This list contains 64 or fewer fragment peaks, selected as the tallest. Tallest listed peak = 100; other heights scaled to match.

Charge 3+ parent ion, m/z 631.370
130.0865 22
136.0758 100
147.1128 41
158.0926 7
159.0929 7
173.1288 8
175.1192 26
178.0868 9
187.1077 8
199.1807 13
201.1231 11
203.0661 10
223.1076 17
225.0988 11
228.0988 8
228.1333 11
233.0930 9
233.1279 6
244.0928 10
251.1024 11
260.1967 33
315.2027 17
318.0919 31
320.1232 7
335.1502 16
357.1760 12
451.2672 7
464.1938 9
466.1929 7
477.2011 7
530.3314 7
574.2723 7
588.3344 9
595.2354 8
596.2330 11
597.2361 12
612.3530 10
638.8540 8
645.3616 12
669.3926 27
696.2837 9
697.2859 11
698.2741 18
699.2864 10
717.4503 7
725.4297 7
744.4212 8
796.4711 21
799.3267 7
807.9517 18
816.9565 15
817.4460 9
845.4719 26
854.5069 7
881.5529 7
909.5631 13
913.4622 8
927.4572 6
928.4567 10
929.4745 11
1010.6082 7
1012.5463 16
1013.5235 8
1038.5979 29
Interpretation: VIRNELALEHTLKDIK (confidence 0.99)
Monoisotopic mass: 1891.0891 Da | Matched intensity: 27% | Bond coverage: 8 of 15 | Residues whose order the peaks leave open: V1-E5, L8-E9, L12-D14
Annotation: 147.1128 = y1 +K; 260.1967 = y2 +I; 717.4503 = y6; 854.5069 = y7 +H; 612.3530 = b5; 725.4297 = b6 +L; 796.4711 = b7 +A; 1038.5979 = b9 +LE; 588.3344 = b10²⁺ +H; 638.8540 = b11²⁺ +T; 816.9565 = b14²⁺ +LKD; 130.0865 = y1-NH3; 807.9517 = b14-H2O²⁺; 357.1760 = int(NEL)

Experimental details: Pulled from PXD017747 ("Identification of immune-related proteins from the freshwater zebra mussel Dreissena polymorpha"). The sample originates from Dreissena polymorpha. Digest: trypsin. Note that the instrument was Q Exactive HF.